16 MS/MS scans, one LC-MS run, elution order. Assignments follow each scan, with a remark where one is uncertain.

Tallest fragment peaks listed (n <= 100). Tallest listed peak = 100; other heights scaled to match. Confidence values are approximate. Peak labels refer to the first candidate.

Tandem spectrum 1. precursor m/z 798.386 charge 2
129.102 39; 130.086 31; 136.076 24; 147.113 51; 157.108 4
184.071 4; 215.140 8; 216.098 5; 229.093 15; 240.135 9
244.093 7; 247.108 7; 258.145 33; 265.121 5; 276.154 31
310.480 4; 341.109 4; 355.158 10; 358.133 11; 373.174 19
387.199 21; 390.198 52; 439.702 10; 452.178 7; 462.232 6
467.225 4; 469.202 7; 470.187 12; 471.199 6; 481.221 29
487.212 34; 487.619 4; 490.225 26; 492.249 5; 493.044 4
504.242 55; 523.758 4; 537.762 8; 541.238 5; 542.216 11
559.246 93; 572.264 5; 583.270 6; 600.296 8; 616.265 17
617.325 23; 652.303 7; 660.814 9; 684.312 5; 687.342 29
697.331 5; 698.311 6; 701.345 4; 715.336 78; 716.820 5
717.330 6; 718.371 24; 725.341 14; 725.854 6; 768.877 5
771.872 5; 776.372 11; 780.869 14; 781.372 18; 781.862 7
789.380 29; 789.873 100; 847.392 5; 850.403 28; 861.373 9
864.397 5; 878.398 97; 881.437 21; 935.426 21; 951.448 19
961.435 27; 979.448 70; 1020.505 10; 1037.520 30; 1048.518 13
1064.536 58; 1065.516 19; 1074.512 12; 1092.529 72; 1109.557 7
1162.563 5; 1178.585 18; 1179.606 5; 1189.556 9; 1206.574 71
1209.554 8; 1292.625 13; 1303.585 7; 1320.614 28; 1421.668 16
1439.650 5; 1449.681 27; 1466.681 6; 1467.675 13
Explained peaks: -
Candidates, best first: unidentified
Neutral mass: 1594.757 Da

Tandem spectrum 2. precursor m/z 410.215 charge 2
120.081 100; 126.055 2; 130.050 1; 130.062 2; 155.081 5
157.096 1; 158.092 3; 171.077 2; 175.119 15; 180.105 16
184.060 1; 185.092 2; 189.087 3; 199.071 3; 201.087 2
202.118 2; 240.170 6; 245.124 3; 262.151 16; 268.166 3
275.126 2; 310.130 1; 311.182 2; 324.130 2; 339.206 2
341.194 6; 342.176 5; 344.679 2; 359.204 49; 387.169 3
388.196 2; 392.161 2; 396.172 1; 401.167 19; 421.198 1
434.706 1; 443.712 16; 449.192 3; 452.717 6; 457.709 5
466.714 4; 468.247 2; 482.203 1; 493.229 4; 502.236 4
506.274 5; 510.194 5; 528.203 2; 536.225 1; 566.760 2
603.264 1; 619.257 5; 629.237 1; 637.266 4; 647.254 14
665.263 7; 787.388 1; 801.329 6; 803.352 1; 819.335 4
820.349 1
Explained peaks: -
Candidates, best first: unknown
Neutral mass: 818.415 Da
Seems to contain ions of: ESSSHHPGIAEFPSR, 4+, precursor 410.20. Ions: y1+ 175.119, y2+ 262.151, y3+ 359.204, y4+ 506.274, b5+ 528.203, b6+ 665.263, b8+ 819.335

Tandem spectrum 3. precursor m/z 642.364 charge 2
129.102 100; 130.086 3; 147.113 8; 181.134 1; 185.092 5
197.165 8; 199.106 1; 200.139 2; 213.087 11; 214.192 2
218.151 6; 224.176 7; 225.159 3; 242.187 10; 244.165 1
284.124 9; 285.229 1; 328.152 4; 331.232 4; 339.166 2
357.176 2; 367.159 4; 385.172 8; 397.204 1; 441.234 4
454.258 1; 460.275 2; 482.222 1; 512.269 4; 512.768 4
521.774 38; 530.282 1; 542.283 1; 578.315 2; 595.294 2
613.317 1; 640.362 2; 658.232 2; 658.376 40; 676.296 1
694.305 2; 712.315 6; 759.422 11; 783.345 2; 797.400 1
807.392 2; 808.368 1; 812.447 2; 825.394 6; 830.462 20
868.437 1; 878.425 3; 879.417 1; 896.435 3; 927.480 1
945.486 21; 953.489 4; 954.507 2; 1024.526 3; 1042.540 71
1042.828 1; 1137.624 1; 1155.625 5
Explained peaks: -
Candidates, best first: unassigned
Neutral mass: 1282.713 Da

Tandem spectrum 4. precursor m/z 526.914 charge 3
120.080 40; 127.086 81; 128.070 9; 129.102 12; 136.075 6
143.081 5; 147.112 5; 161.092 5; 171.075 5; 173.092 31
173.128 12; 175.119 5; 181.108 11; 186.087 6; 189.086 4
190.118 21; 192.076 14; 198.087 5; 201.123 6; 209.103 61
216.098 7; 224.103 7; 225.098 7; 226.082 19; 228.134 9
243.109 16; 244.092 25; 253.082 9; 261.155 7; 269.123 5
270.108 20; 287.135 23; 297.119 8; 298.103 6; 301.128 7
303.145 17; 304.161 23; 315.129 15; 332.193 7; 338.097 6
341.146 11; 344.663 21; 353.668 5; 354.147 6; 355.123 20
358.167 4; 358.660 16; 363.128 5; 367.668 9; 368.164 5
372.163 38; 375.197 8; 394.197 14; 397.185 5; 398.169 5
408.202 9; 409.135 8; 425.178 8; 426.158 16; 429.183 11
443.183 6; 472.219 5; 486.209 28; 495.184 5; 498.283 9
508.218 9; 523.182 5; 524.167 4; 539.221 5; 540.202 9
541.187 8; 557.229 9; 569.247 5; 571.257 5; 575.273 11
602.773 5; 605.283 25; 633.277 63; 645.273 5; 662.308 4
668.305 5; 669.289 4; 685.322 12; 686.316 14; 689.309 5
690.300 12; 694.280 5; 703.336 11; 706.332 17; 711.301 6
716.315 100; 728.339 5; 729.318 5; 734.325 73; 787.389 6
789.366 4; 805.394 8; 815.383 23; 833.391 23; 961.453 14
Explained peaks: -
Candidates, best first: no peptide assigned
Neutral mass: 1577.720 Da

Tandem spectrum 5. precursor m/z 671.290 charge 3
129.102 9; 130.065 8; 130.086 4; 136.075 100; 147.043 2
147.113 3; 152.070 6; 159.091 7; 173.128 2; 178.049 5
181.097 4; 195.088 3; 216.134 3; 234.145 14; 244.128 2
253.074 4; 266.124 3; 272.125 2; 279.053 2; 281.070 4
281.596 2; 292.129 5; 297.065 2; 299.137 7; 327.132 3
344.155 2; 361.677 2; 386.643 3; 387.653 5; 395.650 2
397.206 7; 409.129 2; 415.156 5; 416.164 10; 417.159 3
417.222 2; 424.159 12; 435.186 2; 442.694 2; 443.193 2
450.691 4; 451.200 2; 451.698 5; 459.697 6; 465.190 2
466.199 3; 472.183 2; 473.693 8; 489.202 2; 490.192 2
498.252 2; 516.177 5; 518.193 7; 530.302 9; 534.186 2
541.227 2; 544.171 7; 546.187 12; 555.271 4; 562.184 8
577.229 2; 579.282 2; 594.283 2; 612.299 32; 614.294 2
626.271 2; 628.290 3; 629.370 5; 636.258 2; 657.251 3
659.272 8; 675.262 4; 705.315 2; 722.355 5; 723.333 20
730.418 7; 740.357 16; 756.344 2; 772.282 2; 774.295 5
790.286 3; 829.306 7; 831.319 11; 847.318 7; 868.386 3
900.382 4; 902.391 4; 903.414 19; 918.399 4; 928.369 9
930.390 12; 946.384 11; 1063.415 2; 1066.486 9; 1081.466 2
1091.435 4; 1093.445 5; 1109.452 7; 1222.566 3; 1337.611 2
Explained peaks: -
Candidates, best first: unassigned
Neutral mass: 2010.848 Da

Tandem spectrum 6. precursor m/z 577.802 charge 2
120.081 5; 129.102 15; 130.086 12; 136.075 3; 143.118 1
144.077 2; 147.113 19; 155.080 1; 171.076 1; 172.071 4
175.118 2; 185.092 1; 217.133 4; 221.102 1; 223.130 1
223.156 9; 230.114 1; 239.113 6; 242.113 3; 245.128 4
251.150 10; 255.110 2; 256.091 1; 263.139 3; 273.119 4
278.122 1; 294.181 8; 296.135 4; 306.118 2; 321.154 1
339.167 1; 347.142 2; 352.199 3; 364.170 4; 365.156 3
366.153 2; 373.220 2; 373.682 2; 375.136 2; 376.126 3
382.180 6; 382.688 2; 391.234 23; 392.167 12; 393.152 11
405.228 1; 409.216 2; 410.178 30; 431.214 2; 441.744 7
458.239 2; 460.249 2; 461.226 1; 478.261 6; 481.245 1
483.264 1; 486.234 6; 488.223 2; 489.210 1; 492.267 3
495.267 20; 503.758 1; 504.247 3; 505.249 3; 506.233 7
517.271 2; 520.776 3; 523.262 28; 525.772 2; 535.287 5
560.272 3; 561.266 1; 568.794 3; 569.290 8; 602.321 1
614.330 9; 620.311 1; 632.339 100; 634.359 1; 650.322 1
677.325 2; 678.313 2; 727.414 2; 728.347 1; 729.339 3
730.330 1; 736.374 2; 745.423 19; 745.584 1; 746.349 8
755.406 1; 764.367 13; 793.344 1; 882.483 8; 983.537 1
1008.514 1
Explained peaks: -
Candidates, best first: unassigned
Neutral mass: 1153.589 Da

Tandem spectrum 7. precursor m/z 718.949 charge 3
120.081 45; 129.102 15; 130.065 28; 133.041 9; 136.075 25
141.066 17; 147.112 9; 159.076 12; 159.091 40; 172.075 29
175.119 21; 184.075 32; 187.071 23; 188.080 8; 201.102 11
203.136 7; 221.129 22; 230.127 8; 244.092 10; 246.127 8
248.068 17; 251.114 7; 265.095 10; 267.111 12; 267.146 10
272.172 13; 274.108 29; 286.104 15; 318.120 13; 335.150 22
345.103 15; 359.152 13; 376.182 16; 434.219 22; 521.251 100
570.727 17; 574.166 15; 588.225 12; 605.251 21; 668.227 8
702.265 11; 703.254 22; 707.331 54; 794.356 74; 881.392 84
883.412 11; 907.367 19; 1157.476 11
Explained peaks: -
Candidates, best first: no peptide assigned
Neutral mass: 2153.825 Da

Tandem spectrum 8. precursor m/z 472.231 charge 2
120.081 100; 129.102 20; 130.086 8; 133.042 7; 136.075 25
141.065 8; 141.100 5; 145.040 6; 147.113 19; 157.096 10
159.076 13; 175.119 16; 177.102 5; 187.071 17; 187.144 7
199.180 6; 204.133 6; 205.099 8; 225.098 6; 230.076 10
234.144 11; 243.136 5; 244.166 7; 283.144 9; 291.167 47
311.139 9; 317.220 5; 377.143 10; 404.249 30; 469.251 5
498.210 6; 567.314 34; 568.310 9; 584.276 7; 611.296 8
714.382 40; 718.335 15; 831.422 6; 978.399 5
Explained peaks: -
Candidates, best first: no peptide assigned
Neutral mass: 942.447 Da

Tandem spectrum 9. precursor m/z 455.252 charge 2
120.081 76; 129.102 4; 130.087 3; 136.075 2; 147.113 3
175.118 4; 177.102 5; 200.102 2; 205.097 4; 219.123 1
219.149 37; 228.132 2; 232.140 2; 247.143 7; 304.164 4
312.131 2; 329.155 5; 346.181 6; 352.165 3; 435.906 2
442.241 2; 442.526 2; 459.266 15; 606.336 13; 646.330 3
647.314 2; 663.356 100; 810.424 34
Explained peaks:
m/z 147.113: y1+ +K
m/z 606.336: y5+
m/z 663.356: y6+ +G
m/z 810.424: y7+ +F
m/z 247.143: b2+ +VF
m/z 304.164: b3+ +G
m/z 129.102: y1-H2O+
m/z 130.087: y1-NH3+
m/z 646.330: y6-NH3+
m/z 219.149: a2+
m/z 177.102: internal FG-CO
m/z 205.097: internal FG
m/z 120.081: immonium F
Candidates, best first:
1) VFGRM[+15.9949]VGK (medium, 65%)
Neutral mass: 908.489 Da

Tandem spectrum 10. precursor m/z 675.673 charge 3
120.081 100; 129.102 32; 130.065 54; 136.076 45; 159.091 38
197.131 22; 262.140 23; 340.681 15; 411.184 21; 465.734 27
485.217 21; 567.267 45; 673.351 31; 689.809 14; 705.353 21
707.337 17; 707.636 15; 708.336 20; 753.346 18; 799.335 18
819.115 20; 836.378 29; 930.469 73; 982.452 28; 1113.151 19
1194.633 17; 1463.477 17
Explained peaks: -
Candidates, best first: no reliable match
Neutral mass: 2023.997 Da

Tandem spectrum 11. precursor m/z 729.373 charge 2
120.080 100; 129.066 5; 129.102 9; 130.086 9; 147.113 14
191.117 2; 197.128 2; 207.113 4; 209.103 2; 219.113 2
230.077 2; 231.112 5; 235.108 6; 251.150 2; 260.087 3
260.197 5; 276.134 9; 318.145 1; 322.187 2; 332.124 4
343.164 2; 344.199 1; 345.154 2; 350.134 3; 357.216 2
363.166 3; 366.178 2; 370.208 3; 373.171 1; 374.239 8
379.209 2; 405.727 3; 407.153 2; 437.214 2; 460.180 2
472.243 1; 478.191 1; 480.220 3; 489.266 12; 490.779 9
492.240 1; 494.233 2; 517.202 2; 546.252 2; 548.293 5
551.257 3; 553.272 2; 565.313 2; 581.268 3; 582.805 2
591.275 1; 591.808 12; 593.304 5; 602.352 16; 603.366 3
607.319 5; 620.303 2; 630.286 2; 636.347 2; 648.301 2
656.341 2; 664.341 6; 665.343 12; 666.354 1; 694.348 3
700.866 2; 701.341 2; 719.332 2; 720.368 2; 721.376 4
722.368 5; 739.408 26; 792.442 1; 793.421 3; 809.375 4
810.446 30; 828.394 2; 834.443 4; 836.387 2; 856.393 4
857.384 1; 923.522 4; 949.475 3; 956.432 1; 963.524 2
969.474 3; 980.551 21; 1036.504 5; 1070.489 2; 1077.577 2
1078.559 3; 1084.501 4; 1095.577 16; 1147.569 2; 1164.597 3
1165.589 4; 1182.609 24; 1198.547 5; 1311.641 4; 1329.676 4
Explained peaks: -
Candidates, best first: no peptide assigned
Neutral mass: 1456.731 Da

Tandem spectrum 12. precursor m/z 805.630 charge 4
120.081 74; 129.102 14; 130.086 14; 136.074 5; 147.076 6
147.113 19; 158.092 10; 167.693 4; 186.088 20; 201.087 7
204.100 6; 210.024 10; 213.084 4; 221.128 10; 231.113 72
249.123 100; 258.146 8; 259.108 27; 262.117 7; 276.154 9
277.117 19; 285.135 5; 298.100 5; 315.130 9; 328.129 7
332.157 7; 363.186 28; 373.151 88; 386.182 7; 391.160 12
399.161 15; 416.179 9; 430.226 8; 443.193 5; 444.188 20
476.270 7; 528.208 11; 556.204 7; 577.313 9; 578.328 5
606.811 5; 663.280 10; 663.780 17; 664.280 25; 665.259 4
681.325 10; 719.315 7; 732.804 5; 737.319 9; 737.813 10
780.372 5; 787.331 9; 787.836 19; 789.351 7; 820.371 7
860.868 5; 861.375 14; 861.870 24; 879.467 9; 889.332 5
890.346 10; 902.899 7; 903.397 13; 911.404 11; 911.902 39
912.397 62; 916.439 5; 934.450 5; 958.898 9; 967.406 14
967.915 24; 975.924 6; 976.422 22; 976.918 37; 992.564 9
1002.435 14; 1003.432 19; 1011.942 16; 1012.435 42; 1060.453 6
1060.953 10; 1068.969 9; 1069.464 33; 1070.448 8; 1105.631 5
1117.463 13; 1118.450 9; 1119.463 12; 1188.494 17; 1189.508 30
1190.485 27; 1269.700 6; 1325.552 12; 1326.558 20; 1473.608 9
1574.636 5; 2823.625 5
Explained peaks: -
Candidates, best first: unknown
Neutral mass: 3218.491 Da

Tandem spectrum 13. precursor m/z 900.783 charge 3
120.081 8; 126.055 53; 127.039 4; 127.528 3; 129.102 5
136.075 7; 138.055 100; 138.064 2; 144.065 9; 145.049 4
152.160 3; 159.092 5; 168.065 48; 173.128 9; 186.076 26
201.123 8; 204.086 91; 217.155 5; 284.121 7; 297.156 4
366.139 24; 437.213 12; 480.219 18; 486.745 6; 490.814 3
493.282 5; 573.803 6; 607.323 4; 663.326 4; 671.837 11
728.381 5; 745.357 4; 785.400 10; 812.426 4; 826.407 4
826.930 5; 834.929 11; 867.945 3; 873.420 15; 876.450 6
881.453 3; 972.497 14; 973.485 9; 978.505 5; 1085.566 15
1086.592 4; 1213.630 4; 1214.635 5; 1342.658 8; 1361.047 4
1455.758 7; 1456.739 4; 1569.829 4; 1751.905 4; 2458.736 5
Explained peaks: -
Candidates, best first: unassigned
Neutral mass: 2699.327 Da

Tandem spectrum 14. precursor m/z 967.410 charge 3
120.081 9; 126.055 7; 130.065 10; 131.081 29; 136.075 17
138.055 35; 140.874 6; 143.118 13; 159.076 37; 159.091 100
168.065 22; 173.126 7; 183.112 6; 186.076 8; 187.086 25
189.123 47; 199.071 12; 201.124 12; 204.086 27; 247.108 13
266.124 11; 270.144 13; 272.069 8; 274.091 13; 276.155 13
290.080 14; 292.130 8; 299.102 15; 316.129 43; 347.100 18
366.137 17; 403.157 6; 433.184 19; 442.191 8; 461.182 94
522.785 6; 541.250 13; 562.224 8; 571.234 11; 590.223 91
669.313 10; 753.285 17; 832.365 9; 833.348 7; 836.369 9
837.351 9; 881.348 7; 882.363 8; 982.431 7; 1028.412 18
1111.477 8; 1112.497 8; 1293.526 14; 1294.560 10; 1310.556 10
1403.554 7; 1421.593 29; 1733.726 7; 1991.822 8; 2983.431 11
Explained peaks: -
Candidates, best first: no confident match
Neutral mass: 2899.208 Da

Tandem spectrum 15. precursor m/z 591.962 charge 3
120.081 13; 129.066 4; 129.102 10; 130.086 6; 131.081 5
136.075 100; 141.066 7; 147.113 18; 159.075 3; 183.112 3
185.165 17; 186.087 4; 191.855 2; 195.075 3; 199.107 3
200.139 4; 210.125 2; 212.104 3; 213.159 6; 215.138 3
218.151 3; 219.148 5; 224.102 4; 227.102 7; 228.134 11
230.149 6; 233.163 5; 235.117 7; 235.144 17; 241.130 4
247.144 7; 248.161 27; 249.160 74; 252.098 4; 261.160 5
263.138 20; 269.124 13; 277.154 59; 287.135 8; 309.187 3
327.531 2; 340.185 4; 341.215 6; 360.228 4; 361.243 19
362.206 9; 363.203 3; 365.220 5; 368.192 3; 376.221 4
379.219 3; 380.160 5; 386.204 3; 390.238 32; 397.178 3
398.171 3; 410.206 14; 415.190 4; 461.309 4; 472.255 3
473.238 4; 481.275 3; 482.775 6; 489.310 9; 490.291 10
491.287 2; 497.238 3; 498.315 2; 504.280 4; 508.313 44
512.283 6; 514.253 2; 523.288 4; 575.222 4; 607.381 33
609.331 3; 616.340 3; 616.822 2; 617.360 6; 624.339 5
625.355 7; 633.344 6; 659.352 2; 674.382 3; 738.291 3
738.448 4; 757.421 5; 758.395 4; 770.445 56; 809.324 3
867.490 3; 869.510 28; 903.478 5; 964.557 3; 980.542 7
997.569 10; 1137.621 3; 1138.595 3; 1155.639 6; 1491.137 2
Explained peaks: -
Candidates, best first: no peptide assigned
Neutral mass: 1772.864 Da

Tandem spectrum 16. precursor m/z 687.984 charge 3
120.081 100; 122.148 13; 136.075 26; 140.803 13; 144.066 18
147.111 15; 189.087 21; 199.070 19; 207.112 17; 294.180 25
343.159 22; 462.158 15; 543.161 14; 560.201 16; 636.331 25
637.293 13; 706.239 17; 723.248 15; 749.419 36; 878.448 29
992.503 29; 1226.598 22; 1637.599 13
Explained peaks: -
Candidates, best first: unknown
Neutral mass: 2060.930 Da

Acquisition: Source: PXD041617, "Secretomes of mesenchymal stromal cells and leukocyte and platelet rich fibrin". The sample derives from Homo sapiens. The study compares the secreted proteome of human bone marrow mesenchymal stromal cells with that of leukocyte- and platelet-rich fibrin, an established growth-factor therapy, in the context of wound healing and regeneration. Conditioned media from three donors per group were analysed by label-free quantitative proteomics, with an additional pooled sample per group. Recorded for this sample: material: L-PRF conditioned medium; extract: conditioned medium, 3 kDa ultrafiltration. Cleavage enzyme: trypsin. Acquisition details: instrument LTQ Orbitrap Elite, fragmentation HCD.